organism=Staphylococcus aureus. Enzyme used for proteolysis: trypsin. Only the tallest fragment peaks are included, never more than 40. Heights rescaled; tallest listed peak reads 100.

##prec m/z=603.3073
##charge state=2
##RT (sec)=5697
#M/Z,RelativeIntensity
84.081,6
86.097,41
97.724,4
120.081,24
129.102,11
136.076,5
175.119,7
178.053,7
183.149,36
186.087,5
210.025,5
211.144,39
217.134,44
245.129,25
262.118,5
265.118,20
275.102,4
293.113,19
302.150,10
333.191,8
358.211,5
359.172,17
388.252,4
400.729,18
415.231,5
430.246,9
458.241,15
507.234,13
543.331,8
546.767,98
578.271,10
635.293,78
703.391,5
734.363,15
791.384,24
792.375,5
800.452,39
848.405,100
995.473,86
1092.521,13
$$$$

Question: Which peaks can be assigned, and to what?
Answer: 175.119: y1 +R | 507.234: y5 | 578.271: y6 +A | 635.293: y7 +G | 734.363: y8 +V | 791.384: y9 +G | 848.405: y10 +G | 995.473: y11 +F | 1092.521: y12 +P | 546.767: y12^2 | 211.144: b2 +LP | 358.211: b3 +F | 415.231: b4 +G | 359.172: y8-NH3^2 | 183.149: a2 | 217.134: int(PF-CO) | 245.129: int(PF) | 262.118: int(FGG) | 302.150: int(PFG) | 458.241: int(PFGGV) | 86.097: imm(L/I) | 120.081: imm(F)

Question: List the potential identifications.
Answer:
* LPFGGVGASGMGR - 99%

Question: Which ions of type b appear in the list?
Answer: b2, b3 and b4.